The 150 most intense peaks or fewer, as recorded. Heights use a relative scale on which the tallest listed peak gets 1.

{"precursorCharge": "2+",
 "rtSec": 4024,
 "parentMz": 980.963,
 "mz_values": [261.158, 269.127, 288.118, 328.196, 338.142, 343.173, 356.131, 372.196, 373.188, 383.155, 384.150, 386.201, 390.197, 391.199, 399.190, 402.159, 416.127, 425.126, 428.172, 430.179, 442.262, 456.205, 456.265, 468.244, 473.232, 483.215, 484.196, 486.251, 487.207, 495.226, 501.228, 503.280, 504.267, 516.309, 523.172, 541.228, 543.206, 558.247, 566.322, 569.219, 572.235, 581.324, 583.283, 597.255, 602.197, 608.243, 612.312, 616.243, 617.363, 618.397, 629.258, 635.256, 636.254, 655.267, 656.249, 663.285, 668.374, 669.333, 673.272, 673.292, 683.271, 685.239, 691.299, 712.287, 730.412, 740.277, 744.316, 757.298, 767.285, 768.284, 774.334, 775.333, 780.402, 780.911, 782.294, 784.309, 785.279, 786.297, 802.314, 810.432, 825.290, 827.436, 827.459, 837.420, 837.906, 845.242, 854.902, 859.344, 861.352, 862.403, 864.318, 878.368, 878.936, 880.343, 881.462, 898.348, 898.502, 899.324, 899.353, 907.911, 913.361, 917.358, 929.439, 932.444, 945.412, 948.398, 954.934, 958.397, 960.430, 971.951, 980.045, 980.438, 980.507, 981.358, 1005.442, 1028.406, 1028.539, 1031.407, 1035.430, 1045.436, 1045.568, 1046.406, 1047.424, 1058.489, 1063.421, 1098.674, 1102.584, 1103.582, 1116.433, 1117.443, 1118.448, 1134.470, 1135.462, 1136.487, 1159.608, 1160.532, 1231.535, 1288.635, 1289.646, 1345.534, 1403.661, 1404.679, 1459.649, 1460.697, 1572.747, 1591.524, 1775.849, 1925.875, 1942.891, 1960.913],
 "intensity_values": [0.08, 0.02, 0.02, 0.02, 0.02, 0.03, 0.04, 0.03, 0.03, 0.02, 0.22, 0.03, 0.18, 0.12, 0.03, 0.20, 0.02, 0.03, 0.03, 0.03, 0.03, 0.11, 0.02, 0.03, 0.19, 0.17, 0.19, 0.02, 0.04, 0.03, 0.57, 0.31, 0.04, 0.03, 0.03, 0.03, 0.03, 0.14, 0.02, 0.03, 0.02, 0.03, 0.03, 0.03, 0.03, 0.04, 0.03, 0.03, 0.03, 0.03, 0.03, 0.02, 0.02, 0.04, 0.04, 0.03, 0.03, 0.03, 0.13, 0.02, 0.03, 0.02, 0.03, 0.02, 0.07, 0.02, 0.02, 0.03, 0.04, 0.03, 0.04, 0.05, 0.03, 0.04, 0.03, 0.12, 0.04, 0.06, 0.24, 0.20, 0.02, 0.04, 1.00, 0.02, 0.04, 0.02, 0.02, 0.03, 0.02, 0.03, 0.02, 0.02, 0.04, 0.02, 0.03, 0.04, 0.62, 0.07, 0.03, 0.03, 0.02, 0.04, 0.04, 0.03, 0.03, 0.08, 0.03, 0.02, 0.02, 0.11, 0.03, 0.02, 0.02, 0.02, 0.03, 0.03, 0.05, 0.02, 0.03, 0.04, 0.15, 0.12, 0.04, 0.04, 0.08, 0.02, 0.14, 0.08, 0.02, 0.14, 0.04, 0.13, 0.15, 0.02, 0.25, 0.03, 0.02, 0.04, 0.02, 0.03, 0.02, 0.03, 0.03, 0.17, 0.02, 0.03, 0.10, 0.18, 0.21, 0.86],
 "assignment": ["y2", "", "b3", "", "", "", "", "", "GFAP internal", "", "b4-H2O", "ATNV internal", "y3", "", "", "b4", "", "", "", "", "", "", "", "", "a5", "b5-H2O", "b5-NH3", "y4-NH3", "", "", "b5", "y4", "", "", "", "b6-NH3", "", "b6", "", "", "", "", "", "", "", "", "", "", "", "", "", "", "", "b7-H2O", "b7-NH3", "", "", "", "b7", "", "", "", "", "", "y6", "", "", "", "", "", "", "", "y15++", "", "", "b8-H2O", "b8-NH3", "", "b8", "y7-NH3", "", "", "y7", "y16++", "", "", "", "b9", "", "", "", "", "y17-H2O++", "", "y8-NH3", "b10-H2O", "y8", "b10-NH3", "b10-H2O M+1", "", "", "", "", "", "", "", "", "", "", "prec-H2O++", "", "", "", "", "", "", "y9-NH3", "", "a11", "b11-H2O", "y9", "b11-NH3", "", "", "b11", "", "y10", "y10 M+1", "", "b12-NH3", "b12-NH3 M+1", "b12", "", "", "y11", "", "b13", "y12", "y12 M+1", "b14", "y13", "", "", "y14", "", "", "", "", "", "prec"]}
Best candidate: DATNVGDEGGFAPNILENK - very high, 99%
Elemental formula: C83H129N23O32
Monoisotopic mass: 1959.9174 Da
Share of listed intensity explained: 68%
Bonds covered: 15 of 18
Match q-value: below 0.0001
From protein: Alpha-enolase (ENO1, Q9XSJ4)
Residues: 203-221
Protein's organism: Bos taurus
Observed mass: 1959.911 Da

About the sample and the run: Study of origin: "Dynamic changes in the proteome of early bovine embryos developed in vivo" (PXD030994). Species: Bos taurus. Sample details: strain: Holstein (donor dams); material: pooled embryos; setting: developed in vivo; time: blastocyst. Protease used: trypsin. Acquisition was done on timsTOF Pro.